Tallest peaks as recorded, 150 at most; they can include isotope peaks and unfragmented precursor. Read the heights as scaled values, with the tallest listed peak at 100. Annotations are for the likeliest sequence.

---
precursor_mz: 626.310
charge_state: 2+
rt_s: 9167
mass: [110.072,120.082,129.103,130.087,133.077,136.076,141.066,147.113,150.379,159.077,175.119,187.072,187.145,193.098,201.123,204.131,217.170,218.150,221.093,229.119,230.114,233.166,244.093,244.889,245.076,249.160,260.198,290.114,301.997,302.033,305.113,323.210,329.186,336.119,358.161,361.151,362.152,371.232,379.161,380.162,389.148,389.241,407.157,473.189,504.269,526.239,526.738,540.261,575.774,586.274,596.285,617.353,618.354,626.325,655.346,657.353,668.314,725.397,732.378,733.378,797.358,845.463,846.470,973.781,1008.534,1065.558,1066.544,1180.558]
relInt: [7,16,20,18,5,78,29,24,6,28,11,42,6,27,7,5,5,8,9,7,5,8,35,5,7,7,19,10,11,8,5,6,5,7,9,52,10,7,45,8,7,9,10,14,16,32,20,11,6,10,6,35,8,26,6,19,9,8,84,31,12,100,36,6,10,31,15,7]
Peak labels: y1 = 147.113, y2 = 260.198, y3 = 389.241, y4 = 504.269, y5 = 617.353, y6 = 732.378, y7 = 845.463, y8 = 1008.534, y9 = 1065.558, b2 = 187.072, b3 = 244.093, b4 = 407.157, y1-H2O = 129.103, y1-NH3 = 130.087, y3-H2O = 371.232, b4-H2O = 389.148, a2 = 159.077, a4 = 379.161, internal-GY-CO = 193.098, internal-ID-CO = 201.123, internal-GY = 221.093, internal-ID = 229.119, internal-DE = 245.076, internal-DGY = 336.119, internal-LDE = 358.161, internal-DLDE = 473.189, Y immonium = 136.076, a4+i = 380.162, y5+i = 618.354, y6+i = 733.378, y7+i = 846.470
Likeliest peptide: ADGYIDLDELK
ID confidence: 99%
Chemical formula: C55H86N12O21 | Protein match: Troponin C, slow skeletal and cardiac muscles (TNNC1, P63316) | Residues: 108-118 | Specificity: one end was not made by the enzyme

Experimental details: Material from Homo sapiens was analysed. SDS lysis, bead homogenisation, SP3 clean-up, trypsin/LysC digestion, StageTips; pooled peptide reference; nanoLC C18 200-min gradient; Q Exactive HF-X Top20 DDA (reference) or Orbitrap Fusion (individual samples); label-free. Experimental condition: run type: pooled QC; method: Q Exactive HF-X, label-free data-dependent acquisition, unfractionated. The digestion used trypsin. Fragmentation by HCD.